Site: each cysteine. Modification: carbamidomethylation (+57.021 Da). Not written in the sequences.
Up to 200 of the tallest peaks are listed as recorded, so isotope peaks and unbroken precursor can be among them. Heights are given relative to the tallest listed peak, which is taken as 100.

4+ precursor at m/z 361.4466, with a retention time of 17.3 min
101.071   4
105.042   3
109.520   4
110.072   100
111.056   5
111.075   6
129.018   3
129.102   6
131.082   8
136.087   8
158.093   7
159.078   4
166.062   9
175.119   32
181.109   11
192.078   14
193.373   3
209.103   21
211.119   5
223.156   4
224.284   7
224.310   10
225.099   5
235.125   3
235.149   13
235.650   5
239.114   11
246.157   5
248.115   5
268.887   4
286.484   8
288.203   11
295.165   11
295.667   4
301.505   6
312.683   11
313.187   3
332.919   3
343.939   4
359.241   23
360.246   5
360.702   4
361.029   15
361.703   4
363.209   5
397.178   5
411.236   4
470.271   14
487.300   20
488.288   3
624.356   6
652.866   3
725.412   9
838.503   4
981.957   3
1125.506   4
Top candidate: AHSATHLTHQALR (99%)
Mods: none | Precursor error: +2.4 ppm | Share of listed intensity explained: 63% | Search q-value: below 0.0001 | Protein: Alanine--tRNA ligase (alaS, A0ABY6I5S0) | Residues: 572-584 | Organism: Streptomyces peucetius | Measured neutral mass: 1441.757 Da
Interpreted peaks: 175.119 (y1); 288.203 (y2); 359.241 (y3); 487.300 (y4); 624.356 (y5); 312.683 (y5²⁺); 725.412 (y6); 363.209 (y6²⁺); 209.103 (b2); 158.093 (y1-NH3); 470.271 (y4-NH3); 411.236 (y7-NH3²⁺); 181.109 (a2); 131.082 (int(SA-CO)); 159.078 (int(SA)); 211.119 (int(TH-CO)); 225.099 (int(HS)); 239.114 (int(TH)); 313.187 (int(QAL)); 101.071 (immonium Q); 110.072 (immonium H); 111.075 (immonium H isotope); 360.246 (y3 isotope)

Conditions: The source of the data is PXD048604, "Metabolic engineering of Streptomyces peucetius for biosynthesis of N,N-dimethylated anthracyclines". The sample was prepared from Streptomyces peucetius subsp. caesius. Digestion enzyme: trypsin. Tandem mass spectra were obtained on Q Exactive HF by means of HCD fragmentation.